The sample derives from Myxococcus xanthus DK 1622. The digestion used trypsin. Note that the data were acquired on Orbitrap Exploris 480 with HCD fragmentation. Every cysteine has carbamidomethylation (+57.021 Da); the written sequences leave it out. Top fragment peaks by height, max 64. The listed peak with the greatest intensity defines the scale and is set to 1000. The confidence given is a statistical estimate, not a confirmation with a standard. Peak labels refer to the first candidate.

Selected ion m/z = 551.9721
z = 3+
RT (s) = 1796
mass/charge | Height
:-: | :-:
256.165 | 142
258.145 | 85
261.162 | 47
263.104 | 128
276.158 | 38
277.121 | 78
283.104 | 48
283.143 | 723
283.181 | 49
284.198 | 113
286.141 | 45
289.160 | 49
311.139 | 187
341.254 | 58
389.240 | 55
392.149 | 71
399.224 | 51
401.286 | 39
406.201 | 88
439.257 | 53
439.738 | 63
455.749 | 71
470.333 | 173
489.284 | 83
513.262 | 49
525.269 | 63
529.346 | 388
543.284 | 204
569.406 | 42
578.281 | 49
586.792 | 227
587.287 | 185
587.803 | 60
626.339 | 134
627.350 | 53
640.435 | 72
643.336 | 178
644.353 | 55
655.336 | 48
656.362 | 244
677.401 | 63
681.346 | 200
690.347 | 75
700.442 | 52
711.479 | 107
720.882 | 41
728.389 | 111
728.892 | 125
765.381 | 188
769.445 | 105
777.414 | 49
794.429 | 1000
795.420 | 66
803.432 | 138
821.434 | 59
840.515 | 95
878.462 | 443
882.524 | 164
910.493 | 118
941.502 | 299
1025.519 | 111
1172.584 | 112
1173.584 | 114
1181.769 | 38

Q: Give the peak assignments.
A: 289.160 [y3] | 489.284 [y5] | 626.339 [y6] | 910.493 [y9] | 455.749 [y9 2+] | 1025.519 [y10] | 513.262 [y10 2+] | 1172.584 [y11] | 586.792 [y11 2+] | 643.336 [y12 2+] | 728.389 [y14 2+] | 256.165 [b3] | 578.281 [y11-NH3 2+] | 728.892 [y14 2+ M+1] | 1173.584 [y11 M+1]

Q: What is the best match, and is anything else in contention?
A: VVGLIFDGNLHSLGGR (prob. 99%)
Looks chimeric with: YFLEYLEK (2+), giving 276.158 [y2] | 311.139 [b2] | 389.240 [y3] | 681.346 [y5] | 794.429 [y6] | 941.502 [y7]